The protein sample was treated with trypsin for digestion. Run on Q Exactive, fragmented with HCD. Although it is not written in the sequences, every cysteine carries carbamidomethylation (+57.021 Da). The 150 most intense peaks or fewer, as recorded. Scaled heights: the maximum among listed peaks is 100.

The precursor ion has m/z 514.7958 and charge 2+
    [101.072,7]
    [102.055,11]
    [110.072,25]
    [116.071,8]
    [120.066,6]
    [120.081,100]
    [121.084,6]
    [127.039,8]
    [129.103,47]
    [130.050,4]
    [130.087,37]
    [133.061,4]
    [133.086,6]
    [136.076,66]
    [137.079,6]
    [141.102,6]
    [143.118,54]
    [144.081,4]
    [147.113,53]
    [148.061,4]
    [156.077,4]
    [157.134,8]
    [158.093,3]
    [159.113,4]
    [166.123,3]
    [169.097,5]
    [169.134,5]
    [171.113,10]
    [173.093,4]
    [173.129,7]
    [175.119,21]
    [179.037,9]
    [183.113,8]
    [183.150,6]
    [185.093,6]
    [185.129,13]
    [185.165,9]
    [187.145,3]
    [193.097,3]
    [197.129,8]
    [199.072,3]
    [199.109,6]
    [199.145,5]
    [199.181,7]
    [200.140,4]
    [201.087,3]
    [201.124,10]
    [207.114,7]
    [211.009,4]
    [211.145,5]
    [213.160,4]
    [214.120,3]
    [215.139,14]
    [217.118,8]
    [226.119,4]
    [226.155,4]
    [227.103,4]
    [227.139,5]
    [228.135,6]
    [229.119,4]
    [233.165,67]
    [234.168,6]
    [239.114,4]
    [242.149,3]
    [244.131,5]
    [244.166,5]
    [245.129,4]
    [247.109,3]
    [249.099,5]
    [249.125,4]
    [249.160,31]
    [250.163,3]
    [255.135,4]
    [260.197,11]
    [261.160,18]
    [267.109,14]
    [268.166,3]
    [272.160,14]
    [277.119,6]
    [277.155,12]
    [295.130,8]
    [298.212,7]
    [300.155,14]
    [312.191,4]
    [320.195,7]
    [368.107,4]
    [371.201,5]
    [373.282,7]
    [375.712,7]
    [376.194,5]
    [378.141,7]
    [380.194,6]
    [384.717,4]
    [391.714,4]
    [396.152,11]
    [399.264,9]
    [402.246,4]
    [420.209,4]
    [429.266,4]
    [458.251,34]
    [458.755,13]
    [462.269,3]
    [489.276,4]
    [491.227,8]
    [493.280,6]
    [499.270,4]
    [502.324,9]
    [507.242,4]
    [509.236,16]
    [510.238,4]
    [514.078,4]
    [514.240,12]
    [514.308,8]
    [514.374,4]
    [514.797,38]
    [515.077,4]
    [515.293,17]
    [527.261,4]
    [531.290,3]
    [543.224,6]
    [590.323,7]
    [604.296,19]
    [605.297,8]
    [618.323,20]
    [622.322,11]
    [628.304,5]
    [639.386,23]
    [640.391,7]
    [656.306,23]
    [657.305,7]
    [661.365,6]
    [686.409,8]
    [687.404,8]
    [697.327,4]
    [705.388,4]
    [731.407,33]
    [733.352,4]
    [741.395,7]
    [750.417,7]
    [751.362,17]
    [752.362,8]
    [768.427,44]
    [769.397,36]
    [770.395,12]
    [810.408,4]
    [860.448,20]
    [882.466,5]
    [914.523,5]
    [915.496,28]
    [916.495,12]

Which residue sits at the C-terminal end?
K = lysine.

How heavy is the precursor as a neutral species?
The m/z less the proton mass (1.00728), all multiplied by 2, is 1027.577 Da.

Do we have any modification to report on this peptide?
The answer is no.

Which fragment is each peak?
147.113 y1 +K, 260.197 y2 +I, 373.282 y3 +L, 502.324 y4 +E, 639.386 y5 +H, 320.195 y5^2+, 768.427 y6 +E, 384.717 y6^2+, 915.496 y7 +F, 458.251 y7^2+, 261.160 b2 +LF, 527.261 b4 +EH, 656.306 b5 +E, 769.397 b6 +L, 882.466 b7 +I, 129.103 y1-18, 130.087 y1-17, 750.417 y6-18, 375.712 y6-18^2+, 376.194 b6-18^2+, 233.165 a2, 499.270 a4, 741.395 a6, 514.797 p^2+, 239.114 int. EH-28, 249.099 int. EH-18, 249.125 int. FE-28, 267.109 int. EH, 277.119 int. FE, 378.141 int. EHE-18, 380.194 int. HEL, 396.152 int. EHE, 493.280 int. HELI, 509.236 int. EHEL, 543.224 int. FEHE, 102.055 Imm-E, 110.072 Imm-H, 120.081 Imm-F, 121.084 Imm-F iso1, 234.168 a2 iso1, 458.755 y7^2+ iso1, 510.238 int. EHEL iso1, 640.391 y5 iso1, 657.305 b5 iso1, 770.395 b6 iso1, 916.495 y7 iso1

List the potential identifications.
LFEHELIK (confident)

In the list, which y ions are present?
y1, y2, y3, y4, y5, y6 and y7.